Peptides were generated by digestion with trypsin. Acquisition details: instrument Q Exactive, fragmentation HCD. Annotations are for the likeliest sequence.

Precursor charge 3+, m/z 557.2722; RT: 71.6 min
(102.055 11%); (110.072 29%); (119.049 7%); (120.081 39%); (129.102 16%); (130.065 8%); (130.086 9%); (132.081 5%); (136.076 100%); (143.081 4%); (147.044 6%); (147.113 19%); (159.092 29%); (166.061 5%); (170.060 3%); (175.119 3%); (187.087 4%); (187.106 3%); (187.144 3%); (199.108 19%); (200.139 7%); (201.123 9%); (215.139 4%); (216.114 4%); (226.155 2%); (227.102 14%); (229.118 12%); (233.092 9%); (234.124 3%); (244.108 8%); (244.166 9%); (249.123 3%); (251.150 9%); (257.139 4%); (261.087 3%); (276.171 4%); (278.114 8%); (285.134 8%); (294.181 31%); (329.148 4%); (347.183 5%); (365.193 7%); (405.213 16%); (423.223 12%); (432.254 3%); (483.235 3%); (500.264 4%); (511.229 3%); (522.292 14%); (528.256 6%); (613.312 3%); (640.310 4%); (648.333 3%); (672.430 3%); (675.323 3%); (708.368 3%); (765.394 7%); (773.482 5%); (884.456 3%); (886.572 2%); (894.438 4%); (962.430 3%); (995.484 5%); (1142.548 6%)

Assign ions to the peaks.
  147.113 y1 +K
  294.181 y2 +F
  423.223 y3 +E
  522.292 y4 +V
  708.368 y5 +W
  765.394 y6 +G
  894.438 y7 +E
  995.484 y8 +T
  1142.548 y9 +F
  640.310 y10(2+) +H
  278.114 b2 +YN
  528.256 b4 +IH
  675.323 b5 +F
  962.430 b8 +TEG
  129.102 y1-H2O
  130.086 y1-NH3
  276.171 y2-H2O
  405.213 y3-H2O
  261.087 b2-NH3
  511.229 b4-NH3
  500.264 a4
  201.123 internal-VE-CO
  216.114 internal-GW-CO
  229.118 internal-VE
  244.108 internal-GW
  249.123 internal-FT
  251.150 internal-IH
  257.139 internal-HF-CO
  285.134 internal-HF
  365.193 internal-NIH
  102.055 imm E
  110.072 imm H
  120.081 imm F
  136.076 imm Y
  159.092 imm W

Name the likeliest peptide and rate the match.
YNIHFTEGWVEFK [0.99]

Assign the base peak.
m/z 136.076 is imm Y: the immonium ion of tyrosine.

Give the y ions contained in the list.
y1, y2, y3, y4, y5, y6, y7, y8, y9 and y10.